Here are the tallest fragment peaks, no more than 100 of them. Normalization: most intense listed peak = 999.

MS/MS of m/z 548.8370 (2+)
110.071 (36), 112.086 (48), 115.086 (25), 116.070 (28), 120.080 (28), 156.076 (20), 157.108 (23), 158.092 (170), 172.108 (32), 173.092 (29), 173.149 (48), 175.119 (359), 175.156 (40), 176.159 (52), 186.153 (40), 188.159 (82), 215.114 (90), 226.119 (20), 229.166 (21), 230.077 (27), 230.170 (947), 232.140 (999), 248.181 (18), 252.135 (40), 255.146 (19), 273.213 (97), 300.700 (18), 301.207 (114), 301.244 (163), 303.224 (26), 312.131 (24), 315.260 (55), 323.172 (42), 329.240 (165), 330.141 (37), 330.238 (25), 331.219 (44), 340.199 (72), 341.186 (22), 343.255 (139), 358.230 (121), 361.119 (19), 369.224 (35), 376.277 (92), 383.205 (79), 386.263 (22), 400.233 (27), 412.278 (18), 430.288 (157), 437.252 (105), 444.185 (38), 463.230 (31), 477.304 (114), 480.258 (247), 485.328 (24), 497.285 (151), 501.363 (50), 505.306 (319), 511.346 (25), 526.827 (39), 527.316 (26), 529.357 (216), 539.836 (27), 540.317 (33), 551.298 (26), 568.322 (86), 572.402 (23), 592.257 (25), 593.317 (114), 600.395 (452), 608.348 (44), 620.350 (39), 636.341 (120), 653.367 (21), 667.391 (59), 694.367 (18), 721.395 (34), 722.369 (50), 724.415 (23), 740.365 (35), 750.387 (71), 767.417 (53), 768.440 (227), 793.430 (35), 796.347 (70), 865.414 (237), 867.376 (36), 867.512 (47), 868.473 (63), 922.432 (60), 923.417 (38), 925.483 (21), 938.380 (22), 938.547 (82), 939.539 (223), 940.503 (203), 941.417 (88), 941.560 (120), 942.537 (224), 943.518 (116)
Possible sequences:
1. (tmt)-VTVAPPGAR (99%)
Modified residues: a TMT 6/10/11-plex tag on the N-terminus; Molecular formula: C46[13C]4H86N13[15N]O13; Theoretical neutral mass: 1095.6603 Da; Precursor mass error: -0.8 ppm; Cleavages seen: 6 of 8; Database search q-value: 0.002; Observed mass: 1095.659 Da; Residues whose order the peaks leave open: P6-A8
Fragment annotation: 175.119 [y1] | 400.233 [y4] | 497.285 [y5] | 568.322 [y6] | 667.391 [y7] | 768.440 [y8] | 329.240 [b1] | 430.288 [b2] | 529.357 [b3] | 600.395 [b4] | 157.108 [y1-H2O] | 158.092 [y1-NH3] | 383.205 [y4-NH3] | 480.258 [y5-NH3] | 551.298 [y6-NH3] | 412.278 [b2-H2O] | 511.346 [b3-H2O] | 301.244 [a1] | 501.363 [a3] | 572.402 [a4] | 539.836 [parent-H2O 2+] | 226.119 [int. PGA] | 252.135 [int. PPG] | 323.172 [int. APPG] | 112.086 [R-NH3 immonium] | 230.170 [whole tag]

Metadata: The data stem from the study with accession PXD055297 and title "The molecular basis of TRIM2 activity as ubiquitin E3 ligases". Species in the dataset: Homo sapiens and Mus musculus. Experimental condition: method: TMT isobaric labelling, high pH reversed-phase fractionation, nanoLC-MS/MS DDA; fraction: fraction 10. The peptides come from proteins digested with trypsin. Fragmented using HCD.